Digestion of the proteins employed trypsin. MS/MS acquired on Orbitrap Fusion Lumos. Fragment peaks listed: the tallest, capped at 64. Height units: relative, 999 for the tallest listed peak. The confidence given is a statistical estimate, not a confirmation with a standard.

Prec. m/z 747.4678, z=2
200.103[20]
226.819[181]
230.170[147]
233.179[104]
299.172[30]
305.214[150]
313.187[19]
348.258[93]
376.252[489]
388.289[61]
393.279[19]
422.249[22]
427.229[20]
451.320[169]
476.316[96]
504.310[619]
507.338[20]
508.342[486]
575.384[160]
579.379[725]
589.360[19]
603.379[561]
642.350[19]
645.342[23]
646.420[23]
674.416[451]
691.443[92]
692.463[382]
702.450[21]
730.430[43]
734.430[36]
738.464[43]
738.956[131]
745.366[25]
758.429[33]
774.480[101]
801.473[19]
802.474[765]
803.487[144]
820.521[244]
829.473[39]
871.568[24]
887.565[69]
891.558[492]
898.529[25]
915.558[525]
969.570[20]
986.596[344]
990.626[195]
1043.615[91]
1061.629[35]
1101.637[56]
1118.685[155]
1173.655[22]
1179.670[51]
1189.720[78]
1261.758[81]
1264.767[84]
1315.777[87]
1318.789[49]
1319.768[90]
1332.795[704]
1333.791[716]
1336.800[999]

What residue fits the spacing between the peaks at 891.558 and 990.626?
Subtraction gives 99.068, which matches the residue mass of valine (V) (99.068).

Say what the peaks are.
451.320 -> y(1) | 508.342 -> y(2) | 579.379 -> y(3) | 692.463 -> y(4) | 820.521 -> y(5) | 891.558 -> y(6) | 990.626 -> y(7) | 1118.685 -> y(8) | 376.252 -> b(1) | 504.310 -> b(2) | 603.379 -> b(3) | 674.416 -> b(4) | 802.474 -> b(5) | 915.558 -> b(6) | 986.596 -> b(7) | 1043.615 -> b(8) | 803.487 -> y(5)-NH3 | 898.529 -> b(6)-NH3 | 969.570 -> b(7)-NH3 | 348.258 -> a(1) | 476.316 -> a(2) | 575.384 -> a(3) | 646.420 -> a(4) | 774.480 -> a(5) | 887.565 -> a(6) | 738.464 -> p-H2O++ | 738.956 -> p-NH3++ | 200.103 -> internal AQ | 299.172 -> internal QVA | 313.187 -> internal AQI | 427.229 -> internal QVAQ | 305.214 -> cleaved tag

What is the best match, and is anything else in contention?
1. [TMTpro]-AQVAQIAGK[TMTpro] (firm)

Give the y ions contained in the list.
y1, y2, y3, y4, y5, y6, y7 and y8.